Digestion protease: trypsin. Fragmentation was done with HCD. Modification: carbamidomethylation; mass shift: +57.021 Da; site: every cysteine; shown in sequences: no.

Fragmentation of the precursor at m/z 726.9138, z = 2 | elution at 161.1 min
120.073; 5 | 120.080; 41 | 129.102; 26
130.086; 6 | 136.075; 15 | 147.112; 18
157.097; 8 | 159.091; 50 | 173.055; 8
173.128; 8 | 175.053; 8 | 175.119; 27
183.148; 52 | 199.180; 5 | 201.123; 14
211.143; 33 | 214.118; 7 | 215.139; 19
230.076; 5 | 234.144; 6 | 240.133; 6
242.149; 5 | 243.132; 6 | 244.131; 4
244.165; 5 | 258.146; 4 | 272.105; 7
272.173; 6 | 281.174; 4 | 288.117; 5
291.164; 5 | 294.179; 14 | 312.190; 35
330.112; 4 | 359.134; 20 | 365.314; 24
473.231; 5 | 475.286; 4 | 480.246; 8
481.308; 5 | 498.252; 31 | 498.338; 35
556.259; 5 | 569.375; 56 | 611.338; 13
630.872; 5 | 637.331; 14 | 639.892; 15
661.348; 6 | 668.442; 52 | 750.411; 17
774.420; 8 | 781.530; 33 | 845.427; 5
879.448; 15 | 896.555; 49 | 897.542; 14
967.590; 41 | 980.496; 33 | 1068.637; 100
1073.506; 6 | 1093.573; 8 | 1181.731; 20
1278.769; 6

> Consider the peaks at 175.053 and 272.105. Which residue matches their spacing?
The distance between the peaks is 97.052, which fits the residue mass of proline (P), 97.053.

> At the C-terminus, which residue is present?
Arginine, symbol R.

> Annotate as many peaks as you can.
- 175.12: y1 +R
- 498.34: y4 +PIL
- 569.38: y5 +A
- 668.44: y6 +V
- 781.53: y7 +L
- 896.56: y8 +D
- 967.59: y9 +A
- 1068.64: y10 +T
- 1181.73: y11 +I
- 1278.77: y12 +P
- 639.89: y12^2
- 175.05: b1 +(+43.01)-M
- 272.11: b2 +P
- 481.31: y4-NH3
- 183.15: internal-PI-CO
- 211.14: internal-PI
- 215.14: internal-IT
- 288.12: internal-TAD
- 294.18: internal-PIT-H2O
- 312.19: internal-PIT
- 498.25: internal-PITAD
- 611.34: internal-PITADL

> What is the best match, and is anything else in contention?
{"(+43.01)-MPITADLVAPILR": "99%"}

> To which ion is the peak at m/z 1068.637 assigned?
The ion y10 gives the peak at m/z 1068.637; it corresponds to the last 10 residues (TADLVAPILR), charge 1+.

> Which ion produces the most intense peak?
That peak, m/z 1068.637, is y10: the last 10 residues (TADLVAPILR), charge 1+.

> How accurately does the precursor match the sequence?
The error is -2.7 ppm, given a calculated m/z of 726.9158.

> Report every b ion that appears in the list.
b1 and b2.